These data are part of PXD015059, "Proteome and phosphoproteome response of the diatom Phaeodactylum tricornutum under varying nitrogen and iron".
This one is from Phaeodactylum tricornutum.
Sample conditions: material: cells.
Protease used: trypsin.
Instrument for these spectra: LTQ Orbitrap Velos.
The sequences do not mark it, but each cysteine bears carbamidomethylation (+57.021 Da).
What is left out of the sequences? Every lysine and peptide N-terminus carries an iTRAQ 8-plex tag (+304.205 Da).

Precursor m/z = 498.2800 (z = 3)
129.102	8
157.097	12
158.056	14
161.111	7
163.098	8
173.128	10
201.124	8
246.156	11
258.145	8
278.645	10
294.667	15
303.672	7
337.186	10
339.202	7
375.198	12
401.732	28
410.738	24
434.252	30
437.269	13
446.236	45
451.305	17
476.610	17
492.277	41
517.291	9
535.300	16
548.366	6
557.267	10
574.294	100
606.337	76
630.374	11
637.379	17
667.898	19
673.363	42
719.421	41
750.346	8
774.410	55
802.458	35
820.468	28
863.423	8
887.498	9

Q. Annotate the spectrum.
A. 173.128 [int(TV-28)], 201.124 [int(TV)], 246.156 [y2], 278.645 [y5-18^2+], 337.186 [y6^2+], 375.198 [y3], 434.252 [b1], 446.236 [y4], 492.277 [parent-18^3+], 517.291 [b2-18], 535.300 [b2], 557.267 [y5-17], 574.294 [y5], 606.337 [b3], 673.363 [y6], 719.421 [b4], 774.410 [y7], 802.458 [b5-18], 820.468 [b5], 887.498 [y8]

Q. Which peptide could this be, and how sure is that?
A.
* ETALTVQAEAR - confident

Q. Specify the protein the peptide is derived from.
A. Ribosomal protein L19 (PHATRDRAFT_30262, B7GAA5), residues 153 to 163.

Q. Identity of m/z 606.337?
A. m/z 606.337 = b3; the first 3 residues (ETA), charge 1+.